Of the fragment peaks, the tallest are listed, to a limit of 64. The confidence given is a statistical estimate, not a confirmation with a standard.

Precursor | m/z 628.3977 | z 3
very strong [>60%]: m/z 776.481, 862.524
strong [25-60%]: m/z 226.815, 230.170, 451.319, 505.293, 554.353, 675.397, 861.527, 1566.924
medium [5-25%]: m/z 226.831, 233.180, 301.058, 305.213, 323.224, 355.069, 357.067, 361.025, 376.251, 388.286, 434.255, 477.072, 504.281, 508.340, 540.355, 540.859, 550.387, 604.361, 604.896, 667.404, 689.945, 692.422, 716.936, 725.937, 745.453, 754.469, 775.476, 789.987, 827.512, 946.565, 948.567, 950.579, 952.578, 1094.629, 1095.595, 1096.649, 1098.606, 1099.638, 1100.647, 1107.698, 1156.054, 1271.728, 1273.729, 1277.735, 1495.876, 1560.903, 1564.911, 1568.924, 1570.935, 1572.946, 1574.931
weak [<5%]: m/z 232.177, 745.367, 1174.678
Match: [+304.2071]-AEVAK[+304.2071]PEVK[+304.2071] [very strong]
Monoisotopic mass: 1882.1709 Da
Mass error: +0.2 ppm
Explained intensity: 37%
Bond coverage: 7 of 8
Source protein: Putative disulphide-isomerase (Bd1341, Q6MNB8)
Residues: 118-126
Taxon: Bdellovibrio bacteriovorus
Neutral mass: 1882.171 Da
Residues the ladder does not order: P6-E7
What each peak is: {"451.319": "y1", "550.387": "y2", "776.481": "y4", "604.896": "y5++", "689.945": "y7++", "754.469": "y8++", "376.251": "b1", "505.293": "b2", "604.361": "b3", "675.397": "b4", "1107.698": "b5", "554.353": "b5++", "667.404": "b7++", "716.936": "b8++", "305.213": "cleaved tag"}

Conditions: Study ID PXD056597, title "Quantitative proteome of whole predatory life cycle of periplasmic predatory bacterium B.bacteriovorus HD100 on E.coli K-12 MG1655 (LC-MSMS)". The biological source of the sample is Bdellovibrio bacteriovorus HD100. The enzyme used for digestion was trypsin. The measurements were made on Orbitrap Fusion Lumos.